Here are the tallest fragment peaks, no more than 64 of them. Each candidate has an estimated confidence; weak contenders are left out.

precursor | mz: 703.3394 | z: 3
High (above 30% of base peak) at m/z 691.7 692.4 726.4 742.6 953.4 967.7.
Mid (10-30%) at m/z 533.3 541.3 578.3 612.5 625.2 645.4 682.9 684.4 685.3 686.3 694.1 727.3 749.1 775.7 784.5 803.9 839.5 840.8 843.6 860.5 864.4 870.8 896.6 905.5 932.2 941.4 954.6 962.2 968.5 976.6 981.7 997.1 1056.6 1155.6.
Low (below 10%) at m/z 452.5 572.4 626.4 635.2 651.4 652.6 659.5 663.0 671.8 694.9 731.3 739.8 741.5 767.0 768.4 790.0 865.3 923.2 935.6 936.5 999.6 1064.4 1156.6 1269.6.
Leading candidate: GVAAELAEEEGVNLTDESFK, probability 99%
Chemical formula: C90H142N22O36
Calculated monoisotopic mass: 2106.9957 Da
Mass error: +0.3 ppm
Residues whose order the peaks leave open: G1-V2, E5-L6, D16-E17, S18-F19
Peak assignments:
| m/z | ion |
|---|---|
| 726.4 | y6 |
| 839.5 | y7 +L |
| 953.4 | y8 +N |
| 684.4 | y12 2+ |
| 749.1 | y13 2+ +E |
| 784.5 | y14 2+ +A |
| 905.5 | y16 2+ +EL |
| 976.6 | y18 2+ +AA |
| 541.3 | b6 |
| 612.5 | b7 +A |
| 741.5 | b8 +E |
| 999.6 | b10 +EE |
| 1056.6 | b11 +G |
| 1155.6 | b12 +V |
| 578.3 | b12 2+ |
| 1269.6 | b13 +N |
| 691.7 | b14 2+ +L |
| 742.6 | b15 2+ +T |
| 864.4 | b17 2+ +DE |
| 981.7 | b19 2+ +SF |
| 935.6 | y8-H2O |
| 936.5 | y8-NH3 |
| 967.7 | y18-H2O 2+ |
| 682.9 | b14-H2O 2+ |
| 727.3 | y6 iso1 |
| 954.6 | y8 iso1 |
| 1156.6 | b12 iso1 |

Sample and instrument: The study's record names Bathymodiolus thermophilus and Bathymodiolus azoricus. Sample conditions: material: gill tissue. Protease for the digest: trypsin. Fragment masses are of low resolution, good to about 0.5 m/z.